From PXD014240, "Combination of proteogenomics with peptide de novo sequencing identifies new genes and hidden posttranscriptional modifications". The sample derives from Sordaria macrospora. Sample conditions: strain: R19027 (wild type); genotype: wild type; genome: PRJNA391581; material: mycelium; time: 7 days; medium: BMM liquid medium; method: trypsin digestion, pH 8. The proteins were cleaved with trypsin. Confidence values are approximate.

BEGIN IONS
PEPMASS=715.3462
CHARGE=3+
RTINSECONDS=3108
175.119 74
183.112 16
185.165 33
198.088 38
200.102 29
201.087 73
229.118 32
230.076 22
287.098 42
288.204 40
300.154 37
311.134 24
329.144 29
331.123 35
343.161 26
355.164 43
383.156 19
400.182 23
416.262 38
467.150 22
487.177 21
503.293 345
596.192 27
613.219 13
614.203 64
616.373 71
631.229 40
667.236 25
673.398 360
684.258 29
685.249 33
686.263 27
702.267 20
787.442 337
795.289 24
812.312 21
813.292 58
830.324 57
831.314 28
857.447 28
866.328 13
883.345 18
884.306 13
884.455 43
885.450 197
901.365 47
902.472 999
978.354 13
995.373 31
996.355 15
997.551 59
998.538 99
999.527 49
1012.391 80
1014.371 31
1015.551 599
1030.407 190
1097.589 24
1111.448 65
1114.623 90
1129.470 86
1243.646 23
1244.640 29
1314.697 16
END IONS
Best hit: GSADGNEAQAEVLN[+0.9840]NGLSQIR, probability 0.90; alternatively GSADGNEAQAEVLNN[+0.9840]GLSQIR, probability 0.10
Positional isomers that this scan does not fully resolve.
PTMs: deamidation on N14
Formula: C86H142N28O36
Calculated mass: 2143.0142 Da
Precursor mass error: +1.2 ppm
Matched intensity: 89%
Bond coverage: 15 of 20
From protein: Pyrroloquinoline quinone-dependent pyranose dehydrogenase beta-propeller domain-containing protein (SMACR_09305, A0A8S8ZWW0)
Observed mass: 2143.017 Da
Residues the ladder does not order: G1-D4, G5-E7
Fragment annotation for the leading candidate: 175.12 [y_1] | 288.20 [y_2] | 416.26 [y_3] | 503.29 [y_4] | 616.37 [y_5] | 673.40 [y_6] | 787.44 [y_7] | 902.47 [y_8] | 1015.55 [y_9] | 1114.62 [y_10] | 1243.65 [y_11] | 1314.70 [y_12] | 331.12 [b_4] | 631.23 [b_7] | 702.27 [b_8] | 830.32 [b_9] | 901.37 [b_10] | 1030.41 [b_11] | 1129.47 [b_12] | 884.46 [y_8-H2O] | 885.45 [y_8-NH3] | 997.55 [y_9-H2O] | 998.54 [y_9-NH3] | 1097.59 [y_10-NH3] | 198.09 [b_3-H2O] | 613.22 [b_7-H2O] | 614.20 [b_7-NH3] | 684.26 [b_8-H2O] | 685.25 [b_8-NH3] | 812.31 [b_9-H2O] | 813.29 [b_9-NH3] | 883.35 [b_10-H2O] | 1012.39 [b_11-H2O] | 200.10 [int(AQ)] | 201.09 [int(EA)] | 229.12 [int(EV)] | 230.08 [int(N[+0.9840]N)] | 287.10 [int(DGN)] | 300.15 [int(AEV)] | 311.13 [int(EAQ-H2O)] | 329.14 [int(EAQ)] | 343.16 [int(LN[+0.9840]N)] | 400.18 [int(EAQA)] | 1244.64 [y_11 iso1]